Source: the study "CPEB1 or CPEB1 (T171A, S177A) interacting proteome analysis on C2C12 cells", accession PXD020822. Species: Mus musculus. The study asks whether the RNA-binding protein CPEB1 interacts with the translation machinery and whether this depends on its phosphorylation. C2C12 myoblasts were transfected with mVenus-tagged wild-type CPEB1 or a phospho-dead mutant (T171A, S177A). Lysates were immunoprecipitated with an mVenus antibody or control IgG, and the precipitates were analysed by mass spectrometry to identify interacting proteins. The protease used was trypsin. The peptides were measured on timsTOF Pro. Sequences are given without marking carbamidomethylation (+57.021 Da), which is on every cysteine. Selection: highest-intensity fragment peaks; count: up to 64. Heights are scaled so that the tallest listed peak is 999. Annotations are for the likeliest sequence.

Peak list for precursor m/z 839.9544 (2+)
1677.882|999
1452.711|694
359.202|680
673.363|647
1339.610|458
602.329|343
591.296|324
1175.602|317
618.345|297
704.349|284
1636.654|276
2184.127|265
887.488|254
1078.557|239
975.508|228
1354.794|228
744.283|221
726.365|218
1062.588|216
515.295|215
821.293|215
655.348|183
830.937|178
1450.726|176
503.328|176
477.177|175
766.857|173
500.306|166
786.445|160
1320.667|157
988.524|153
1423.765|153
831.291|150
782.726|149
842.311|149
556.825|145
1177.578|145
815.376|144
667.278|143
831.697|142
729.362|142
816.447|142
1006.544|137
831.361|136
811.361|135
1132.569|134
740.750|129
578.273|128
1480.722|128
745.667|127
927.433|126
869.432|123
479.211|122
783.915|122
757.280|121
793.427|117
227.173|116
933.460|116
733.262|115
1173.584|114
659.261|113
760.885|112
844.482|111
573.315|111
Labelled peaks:
- y_3, 359.202
- y_5, 515.295
- y_6, 602.329
- y_7, 673.363
- y_8, 786.445
- y_12, 1175.602
- y_14 2+, 726.365
- b_2, 227.173
- b_4, 503.328
- y_7-H2O, 655.348
- y_13-H2O, 1320.667
- b_9-NH3, 988.524
- parent-NH3 2+, 830.937
Proposed peptide: LLIYSTSNLASGVPSR as its M+1 isotope
Confidence: 0.30
Other candidates: LLIYSTSN[Deamidated]LASGVPSR 0.25
Measured neutral mass: 1677.894 Da (M+1 peak)